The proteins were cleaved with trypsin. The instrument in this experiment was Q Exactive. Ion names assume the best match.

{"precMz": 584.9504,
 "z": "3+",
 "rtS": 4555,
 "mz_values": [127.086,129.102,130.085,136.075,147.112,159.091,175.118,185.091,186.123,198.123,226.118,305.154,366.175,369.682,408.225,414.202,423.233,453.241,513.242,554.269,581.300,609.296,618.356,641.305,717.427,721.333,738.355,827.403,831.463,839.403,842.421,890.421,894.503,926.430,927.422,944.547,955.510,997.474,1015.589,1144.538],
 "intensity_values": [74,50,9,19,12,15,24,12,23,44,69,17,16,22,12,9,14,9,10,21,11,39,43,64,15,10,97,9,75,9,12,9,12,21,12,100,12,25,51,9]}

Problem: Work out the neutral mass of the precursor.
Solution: Applying (m/z − 1.00728) × 3 yields 1751.829 Da.

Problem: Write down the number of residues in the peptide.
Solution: 15 amino acid residues.

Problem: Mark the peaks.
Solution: 175.118 -> y1, 185.091 -> PS internal, 226.118 -> b2-H2O, 305.154 -> b5++, 366.175 -> DLH internal, 369.682 -> y6++, 414.202 -> b7++, 423.233 -> y3, 513.242 -> DLHF internal, 554.269 -> y4, 581.300 -> a5, 609.296 -> b5, 641.305 -> y5, 721.333 -> y6-NH3, 738.355 -> y6, 827.403 -> b7, 839.403 -> y7, 926.430 -> y8, 997.474 -> y9, 1144.538 -> y10

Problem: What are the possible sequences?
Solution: DKDLHFASTPSMTFR 98%

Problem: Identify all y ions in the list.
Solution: y1, y3, y4, y5, y6, y7, y8, y9 and y10.